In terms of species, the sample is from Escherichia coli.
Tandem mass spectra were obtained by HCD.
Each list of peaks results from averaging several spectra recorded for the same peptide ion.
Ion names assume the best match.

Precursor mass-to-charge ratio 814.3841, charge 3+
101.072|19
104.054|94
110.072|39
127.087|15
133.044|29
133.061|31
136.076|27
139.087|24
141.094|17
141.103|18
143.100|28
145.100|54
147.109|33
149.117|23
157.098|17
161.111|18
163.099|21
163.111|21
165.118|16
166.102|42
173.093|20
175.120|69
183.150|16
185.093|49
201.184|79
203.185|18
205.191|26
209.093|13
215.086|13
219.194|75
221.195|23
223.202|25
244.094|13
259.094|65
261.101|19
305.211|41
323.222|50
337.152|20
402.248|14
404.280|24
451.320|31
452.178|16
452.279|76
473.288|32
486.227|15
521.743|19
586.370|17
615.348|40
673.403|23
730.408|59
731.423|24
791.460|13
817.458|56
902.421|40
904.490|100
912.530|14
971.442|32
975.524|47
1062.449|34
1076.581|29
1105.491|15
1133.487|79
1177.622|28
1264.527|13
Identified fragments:
y(1) +R 175.120
y(3) +NI 402.248
y(4) +A 473.288
y(5) +L 586.370
y(6) +S 673.403
y(8) +SG 817.458
y(9) +S 904.490
y(10) +A 975.524
y(11) +T 1076.581
y(12) +T 1177.622
b(1) +[iTRAQ8plex]-F 452.279
b(2) +Y 615.348
b(5) +N[Deamidated]GD 902.421
b(6) +C[Carbamidomethyl] 1062.449
b(7) +A 1133.487
b(8) +M 1264.527
a(7) 1105.491
internal-TA-CO 145.100
internal-TA 173.093
M immonium 104.054
C(cam) immonium 133.044
Y immonium 136.076
tag ion 305.211
Call: [iTRAQ8plex]-FYN[Deamidated]GDC[Carbamidomethyl]AMTTASSGSLANIR
Match confidence: 99%
Mods: an iTRAQ 8-plex tag on the N-terminus, deamidation on N3 and carbamidomethylation on C6 | Molecular formula: C95[13C]7H161N28[15N]O36S2 | Share of listed intensity explained: 46% | From protein: sn-glycerol-3-phosphate-binding periplasmic protein UgpB (ugpB, P0AG80)